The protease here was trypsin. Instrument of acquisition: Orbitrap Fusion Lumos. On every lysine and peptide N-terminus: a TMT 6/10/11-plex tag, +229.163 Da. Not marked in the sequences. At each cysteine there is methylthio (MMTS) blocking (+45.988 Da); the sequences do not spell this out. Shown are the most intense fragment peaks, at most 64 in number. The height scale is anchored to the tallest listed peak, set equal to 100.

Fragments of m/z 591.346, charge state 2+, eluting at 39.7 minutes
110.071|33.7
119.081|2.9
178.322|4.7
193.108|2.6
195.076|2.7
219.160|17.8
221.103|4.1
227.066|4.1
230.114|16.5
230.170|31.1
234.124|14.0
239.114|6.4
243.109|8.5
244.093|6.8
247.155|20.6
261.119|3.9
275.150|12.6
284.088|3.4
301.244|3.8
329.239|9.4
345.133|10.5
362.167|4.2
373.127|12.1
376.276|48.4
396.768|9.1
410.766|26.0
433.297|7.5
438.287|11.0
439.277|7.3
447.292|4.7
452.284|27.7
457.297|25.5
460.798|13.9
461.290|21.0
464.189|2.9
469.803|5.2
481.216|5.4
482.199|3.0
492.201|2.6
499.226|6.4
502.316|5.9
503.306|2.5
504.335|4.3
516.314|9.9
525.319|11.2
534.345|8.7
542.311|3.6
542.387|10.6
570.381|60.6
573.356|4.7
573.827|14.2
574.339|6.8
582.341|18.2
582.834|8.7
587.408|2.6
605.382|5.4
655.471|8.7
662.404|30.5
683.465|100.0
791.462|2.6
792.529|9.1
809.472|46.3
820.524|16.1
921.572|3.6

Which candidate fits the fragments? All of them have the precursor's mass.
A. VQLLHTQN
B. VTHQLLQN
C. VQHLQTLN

A fits best. b and y ions matched in the spectrum: 12 for A, 5 for B and 3 for C.

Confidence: confident, 99%
Peak annotations: H immonium 110.071, internal HT-18 221.103, internal TQ 230.114, intact tag 230.170, internal HT 239.114, y2-18 243.109, y2-17 244.093, y2 261.119, a1 301.244, b1 329.239, y3 362.167, b5(2+) 410.766, b6-18(2+) 452.284, b2 457.297, b6(2+) 461.290, y4-18 481.216, y4-17 482.199, y4 499.226, b7-18(2+) 516.314, b7(2+) 525.319, a3 542.387, b3 570.381, precursor-18(2+) 582.341, precursor-17(2+) 582.834, a4 655.471, b4 683.465, a5 792.529, b5 820.524, b6 921.572